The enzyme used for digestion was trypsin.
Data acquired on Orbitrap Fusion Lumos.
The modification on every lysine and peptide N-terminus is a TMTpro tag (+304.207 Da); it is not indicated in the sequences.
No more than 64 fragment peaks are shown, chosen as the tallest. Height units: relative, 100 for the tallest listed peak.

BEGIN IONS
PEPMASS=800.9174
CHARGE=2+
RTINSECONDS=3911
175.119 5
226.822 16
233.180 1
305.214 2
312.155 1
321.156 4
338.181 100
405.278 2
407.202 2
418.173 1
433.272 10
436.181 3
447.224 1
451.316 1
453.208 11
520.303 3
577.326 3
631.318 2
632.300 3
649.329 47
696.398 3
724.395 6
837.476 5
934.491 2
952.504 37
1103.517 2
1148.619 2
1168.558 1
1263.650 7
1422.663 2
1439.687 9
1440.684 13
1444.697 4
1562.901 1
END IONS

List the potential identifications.
QSGFLDPVN(deam)YR (0.99)

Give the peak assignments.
{"175.12": "y1", "305.21": "cleaved tag", "312.16": "int(DPV)", "321.16": "y2-NH3", "338.18": "y2", "405.28": "a1", "433.27": "b1", "436.18": "y3-NH3", "453.21": "y3", "520.30": "b2", "577.33": "b3", "632.30": "y5-NH3", "649.33": "y5", "696.40": "a4", "724.40": "b4", "837.48": "b5", "934.49": "b6-H2O", "952.50": "b6", "1148.62": "b8", "1168.56": "y10", "1263.65": "b9"}

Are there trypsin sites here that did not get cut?
None were missed.

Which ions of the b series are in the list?
b1, b2, b3, b4, b5, b6, b8 and b9.

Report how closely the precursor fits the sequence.
Since the calculated m/z is 800.9182, the error works out to -0.9 ppm.